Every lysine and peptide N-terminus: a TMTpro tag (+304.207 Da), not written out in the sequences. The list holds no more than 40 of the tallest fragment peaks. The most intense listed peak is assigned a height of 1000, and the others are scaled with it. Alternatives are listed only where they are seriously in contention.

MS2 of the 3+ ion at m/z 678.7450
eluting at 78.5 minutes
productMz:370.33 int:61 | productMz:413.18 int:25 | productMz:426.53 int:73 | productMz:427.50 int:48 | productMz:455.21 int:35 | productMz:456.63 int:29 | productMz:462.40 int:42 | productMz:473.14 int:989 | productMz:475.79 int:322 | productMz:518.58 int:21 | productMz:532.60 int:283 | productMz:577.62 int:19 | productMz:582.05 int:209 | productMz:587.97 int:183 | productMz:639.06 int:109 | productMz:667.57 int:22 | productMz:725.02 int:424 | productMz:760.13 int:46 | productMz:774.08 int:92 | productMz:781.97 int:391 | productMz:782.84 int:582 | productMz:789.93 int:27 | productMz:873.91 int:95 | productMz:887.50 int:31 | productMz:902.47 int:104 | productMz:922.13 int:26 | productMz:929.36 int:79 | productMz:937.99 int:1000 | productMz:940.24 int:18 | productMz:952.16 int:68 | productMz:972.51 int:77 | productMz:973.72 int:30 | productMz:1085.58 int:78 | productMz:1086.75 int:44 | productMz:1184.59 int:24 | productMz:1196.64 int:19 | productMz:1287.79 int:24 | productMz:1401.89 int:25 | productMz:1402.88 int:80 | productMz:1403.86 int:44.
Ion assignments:
972.51 y9
1085.58 y10 +I
1184.59 y11 +V
475.79 b3^2 +KLV
781.97 b9^2
455.21 y4-NH3
1086.75 y10+i
Interpretation: KLVIVNGDDPLSR, 0.90
Mods: only the fixed ones; Chemical formula: C78[13C]14H158N20[15N]4O26; Monoisotopic mass: 2033.2130 Da; Intensity explained: 16%; Source protein: DNA-directed RNA polymerase II subunit RPB1 (Polr2a, P08775); Location: 1019-1031; Taxon: Mus musculus; Observed mass: 2033.213 Da; Residues the ladder does not order: K1-L2, V5-D9, P10-R13

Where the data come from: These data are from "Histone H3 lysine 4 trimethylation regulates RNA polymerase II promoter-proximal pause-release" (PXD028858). Biological source: Mus musculus. The sample: strain: E14 embryonic stem cells, DPY30-mAID; material: cells; extract: immunoprecipitate; mixed conditions: vehicle (DMSO) 0 h and auxin 8 h; anti-RNA polymerase II and IgG control pull-downs. The digesting enzyme was trypsin. The instrument was Orbitrap Fusion Lumos, and the fragmentation method was CID. Fragment m/z values are accurate only to about 0.5.